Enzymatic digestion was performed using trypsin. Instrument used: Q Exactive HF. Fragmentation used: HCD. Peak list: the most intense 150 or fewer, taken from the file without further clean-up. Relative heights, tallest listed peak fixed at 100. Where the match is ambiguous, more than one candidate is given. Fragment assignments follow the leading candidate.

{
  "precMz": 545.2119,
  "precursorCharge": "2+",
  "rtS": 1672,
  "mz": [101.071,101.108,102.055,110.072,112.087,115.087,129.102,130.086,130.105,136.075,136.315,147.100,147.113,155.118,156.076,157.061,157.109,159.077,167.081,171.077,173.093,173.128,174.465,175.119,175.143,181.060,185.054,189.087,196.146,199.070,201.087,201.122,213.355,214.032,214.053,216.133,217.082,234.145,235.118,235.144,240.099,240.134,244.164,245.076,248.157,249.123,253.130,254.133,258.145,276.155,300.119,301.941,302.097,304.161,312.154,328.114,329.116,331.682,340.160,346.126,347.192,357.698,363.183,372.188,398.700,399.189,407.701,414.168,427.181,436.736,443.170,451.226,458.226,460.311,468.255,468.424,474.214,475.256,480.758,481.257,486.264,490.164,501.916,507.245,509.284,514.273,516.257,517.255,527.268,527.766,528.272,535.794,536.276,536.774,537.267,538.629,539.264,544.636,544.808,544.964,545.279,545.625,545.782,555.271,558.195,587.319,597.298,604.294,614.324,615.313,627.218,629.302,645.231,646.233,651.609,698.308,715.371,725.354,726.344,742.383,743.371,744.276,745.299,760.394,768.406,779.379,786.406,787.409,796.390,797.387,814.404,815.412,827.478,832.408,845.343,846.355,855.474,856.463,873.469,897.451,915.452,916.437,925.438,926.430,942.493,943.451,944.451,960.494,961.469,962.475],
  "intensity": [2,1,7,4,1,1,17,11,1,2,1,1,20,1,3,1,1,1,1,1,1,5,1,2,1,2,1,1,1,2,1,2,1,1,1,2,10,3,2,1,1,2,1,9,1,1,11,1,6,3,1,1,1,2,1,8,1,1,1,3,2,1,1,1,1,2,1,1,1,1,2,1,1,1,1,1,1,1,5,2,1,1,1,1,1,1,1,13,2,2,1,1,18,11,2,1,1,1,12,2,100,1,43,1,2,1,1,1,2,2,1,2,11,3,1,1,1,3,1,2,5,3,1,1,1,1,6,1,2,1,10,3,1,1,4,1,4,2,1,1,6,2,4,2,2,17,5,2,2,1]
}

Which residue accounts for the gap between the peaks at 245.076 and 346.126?
Here the gap is 101.050, a match for threonine (T) with its residue mass of 101.048.

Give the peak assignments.
156.076	y1+
253.130	y2+
340.160	y3+
443.170	y4+
558.195	y5+
645.231	y6+
845.343	y8+
245.076	b2+
346.126	b3+
235.118	y2-H2O+
627.218	y6-H2O+
414.168	y8-H2O++
328.114	b3-H2O+
427.181	b4-H2O+
217.082	a2+
102.055	immonium E
110.072	immonium H
254.133	y2+ 13C
329.116	b3-H2O+ 13C
646.233	y6+ 13C

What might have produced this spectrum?
DETVSDCSPH
Confidence: 99%

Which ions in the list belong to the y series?
y1, y2, y3, y4, y5, y6 and y8.

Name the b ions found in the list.
b2 and b3.

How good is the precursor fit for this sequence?
A theoretical m/z of 545.2113 puts the error at +1.1 ppm.

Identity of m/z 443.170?
The peak at m/z 443.170 belongs to y4+, i.e. the last 4 residues (CSPH), charge 1+.